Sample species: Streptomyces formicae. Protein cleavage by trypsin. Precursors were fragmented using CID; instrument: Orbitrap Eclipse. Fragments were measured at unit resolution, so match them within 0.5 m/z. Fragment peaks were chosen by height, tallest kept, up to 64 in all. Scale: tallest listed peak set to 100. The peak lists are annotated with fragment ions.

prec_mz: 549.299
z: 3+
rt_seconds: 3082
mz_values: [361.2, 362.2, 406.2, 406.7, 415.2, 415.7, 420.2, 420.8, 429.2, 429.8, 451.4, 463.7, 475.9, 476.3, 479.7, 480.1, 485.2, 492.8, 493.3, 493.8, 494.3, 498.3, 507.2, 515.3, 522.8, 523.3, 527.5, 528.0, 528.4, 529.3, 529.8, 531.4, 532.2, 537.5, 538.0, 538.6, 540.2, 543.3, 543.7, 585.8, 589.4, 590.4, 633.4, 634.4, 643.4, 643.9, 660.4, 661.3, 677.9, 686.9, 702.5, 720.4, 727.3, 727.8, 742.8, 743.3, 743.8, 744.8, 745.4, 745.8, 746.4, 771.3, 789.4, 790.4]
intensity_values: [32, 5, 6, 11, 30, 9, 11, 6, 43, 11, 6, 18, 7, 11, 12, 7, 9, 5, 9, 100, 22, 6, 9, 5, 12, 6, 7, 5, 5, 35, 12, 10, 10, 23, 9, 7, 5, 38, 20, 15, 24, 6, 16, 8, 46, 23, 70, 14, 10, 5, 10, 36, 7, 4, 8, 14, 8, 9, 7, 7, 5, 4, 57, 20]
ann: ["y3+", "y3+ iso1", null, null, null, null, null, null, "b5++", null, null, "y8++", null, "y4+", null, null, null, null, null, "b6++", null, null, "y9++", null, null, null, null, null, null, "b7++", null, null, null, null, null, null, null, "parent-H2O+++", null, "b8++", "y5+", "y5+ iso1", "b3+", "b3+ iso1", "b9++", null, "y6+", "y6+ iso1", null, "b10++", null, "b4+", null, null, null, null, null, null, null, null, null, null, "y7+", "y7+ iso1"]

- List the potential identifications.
  1. (tmtpro)-LTNSHEALDSVR (99%)

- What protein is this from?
  histidinol-phosphate transaminase (KY5_0513, A0A291Q1B5), residues 562 to 573.

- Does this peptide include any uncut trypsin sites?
  There are none.

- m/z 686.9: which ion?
  The signal at m/z 686.9 corresponds to b10++, namely the first 10 residues (LTNSHEALDS), charge 2+.